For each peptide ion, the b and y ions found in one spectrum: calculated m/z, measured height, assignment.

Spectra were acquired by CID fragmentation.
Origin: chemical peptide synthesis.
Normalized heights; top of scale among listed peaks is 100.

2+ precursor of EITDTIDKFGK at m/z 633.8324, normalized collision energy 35
204.134 9 y2
243.134 12 b2
344.182 4 b3
351.203 23 y3
354.208 1 y6++
404.732 17 y7++
458.735 2 b8++
459.209 7 b4
462.245 15 y8++
479.298 66 y4
512.769 100 y9++
532.269 2 b9++
560.256 14 b5
569.311 35 y10++
594.325 44 y5
673.340 4 b6
707.409 29 y6
788.367 26 b7
808.456 54 y7
916.462 4 b8
923.483 27 y8
1024.531 69 y9
1063.531 11 b9
1120.552 15 b10
1137.615 2 y10

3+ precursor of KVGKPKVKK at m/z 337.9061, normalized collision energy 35
147.113 18 y1
207.147 1 b4++
228.171 4 b2
251.689 3 y4++
255.674 3 b5++
275.208 1 y2
285.192 1 b3
300.216 6 y5++
369.255 2 b7++
392.774 24 y7++
413.287 3 b4
433.303 85 b8++
442.308 100 y8++
502.371 4 y4
599.424 2 y5
638.435 4 b6
737.503 4 b7

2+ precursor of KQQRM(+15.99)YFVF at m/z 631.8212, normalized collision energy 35
257.161 1 b2
265.155 2 y2
344.682 1 b5++
385.219 1 b3
412.223 1 y3
426.213 2 b6++
499.747 20 b7++
503.744 5 y7++
541.320 13 b4
549.282 100 b8++
567.774 2 y8++
575.286 1 y4
688.356 1 b5
722.322 1 y5
851.419 2 b6
878.423 1 y6
998.488 3 b7
1006.482 3 y7
1097.556 1 b8
1134.540 4 y8

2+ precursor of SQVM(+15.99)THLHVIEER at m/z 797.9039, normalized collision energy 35
304.162 37 y2
315.166 6 b3
391.711 1 y6++
407.200 1 b7++
433.204 19 y3
448.253 1 y7++
462.202 4 b4
475.729 1 b8++
516.783 5 y8++
525.263 1 b9++
546.288 46 y4
563.249 3 b5
567.307 9 y9++
581.805 1 b10++
640.824 30 y10++
645.357 35 y5
646.327 10 b11++
690.359 43 y11++
700.308 19 b6
710.848 4 b12++
754.388 6 y12++
782.416 100 y6
813.392 22 b7
895.500 54 y7
950.451 22 b8
1032.558 48 y8
1049.520 28 b9
1133.606 35 y9
1162.604 21 b10
1280.642 13 y10
1291.646 36 b11
1379.710 5 y11
1420.689 13 b12

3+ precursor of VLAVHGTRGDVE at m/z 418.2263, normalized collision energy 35
148.060 2 y1
213.160 11 b2
247.129 1 y2
260.666 1 b5++
284.197 1 b3
289.176 1 b6++
338.667 1 y6++
339.700 1 b7++
362.156 1 y3
367.177 1 y7++
383.265 1 b4
435.707 4 y8++
446.262 1 b9++
485.241 4 y9++
503.775 7 b10++
520.760 100 y10++
553.309 20 b11++
575.278 1 y5
577.302 29 y11++
577.346 29 b6
676.326 1 y6
733.348 2 y7
870.406 1 y8
969.475 1 y9
1006.543 1 b10

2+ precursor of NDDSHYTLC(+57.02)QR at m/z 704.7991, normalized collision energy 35
230.077 4 b2
285.101 1 b5++
303.178 4 y2
339.174 1 y5++
345.104 3 b3
417.157 1 b7++
420.705 1 y6++
432.136 4 b4
463.208 31 y3
489.235 24 y7++
532.751 43 y8++
569.195 27 b5
576.292 27 y4
590.264 53 y9++
647.778 15 y10++
677.340 87 y5
732.258 34 b6
833.306 13 b7
840.403 100 y6
946.390 11 b8
977.462 24 y7
1064.494 15 y8
1106.421 5 b9
1179.521 5 y9
1234.479 5 b10

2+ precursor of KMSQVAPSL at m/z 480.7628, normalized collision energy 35
219.134 4 y2
238.120 1 b4++
260.143 2 b2
316.187 94 y3
323.173 1 b6++
347.175 1 b3
371.699 4 b7++
387.224 40 y4
415.215 27 b8++
475.233 1 b4
486.292 1 y5
574.302 42 b5
614.351 1 y6
645.339 100 b6
701.383 3 y7
742.392 1 b7
829.424 26 b8
832.423 1 y8

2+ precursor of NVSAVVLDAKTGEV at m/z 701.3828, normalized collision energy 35
214.119 3 b2
247.129 1 y2
301.151 1 b3
304.150 2 y3
360.182 1 y7++
372.188 5 b4
405.198 13 y4
466.258 1 y9++
471.256 22 b5
499.287 1 b10++
533.293 24 y5
549.811 3 b11++
551.311 1 y11++
570.325 27 b6
578.322 3 b12++
594.827 3 y12++
604.330 24 y6
642.843 100 b13++
683.409 39 b7
719.357 47 y7
798.436 15 b8
832.441 47 y8
869.473 22 b9
931.509 44 y9
997.568 25 b10
1030.578 12 y10
1098.615 9 b11
1101.615 5 y11
1155.637 7 b12
1188.647 16 y12
1284.679 5 b13
1287.715 1 y13

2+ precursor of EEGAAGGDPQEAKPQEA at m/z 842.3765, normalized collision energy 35
259.092 1 b2
316.114 1 b3
347.156 1 y3
387.151 2 b4
444.209 10 y4
458.188 8 b5
499.251 2 y9++
515.210 27 b6
572.231 8 b7
572.304 8 y5
585.275 6 y11++
643.341 21 y6
649.305 7 y13++
669.302 13 b14++
687.258 43 b8
713.334 18 y15++
733.331 1 b15++
772.384 10 y7
784.311 6 b9
797.853 100 b16++
900.442 1 y8
912.369 6 b10
997.495 66 y9
1041.412 13 b11
1112.449 14 b12
1112.522 14 y10
1169.543 35 y11
1226.565 32 y12
1240.544 4 b13
1297.602 10 y13
1465.655 1 b15

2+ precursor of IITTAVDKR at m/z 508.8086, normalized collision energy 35
175.119 11 y1
227.175 17 b2
259.158 1 y4++
294.677 3 y5++
303.214 96 y2
328.223 6 b3
345.201 3 y6++
395.725 69 y7++
418.241 7 y3
421.753 1 b8++
429.271 2 b4
452.267 17 y8++
500.308 34 b5
517.309 11 y4
588.346 21 y5
599.376 5 b6
689.394 24 y6
714.403 34 b7
790.442 100 y7
842.498 2 b8
903.526 2 y8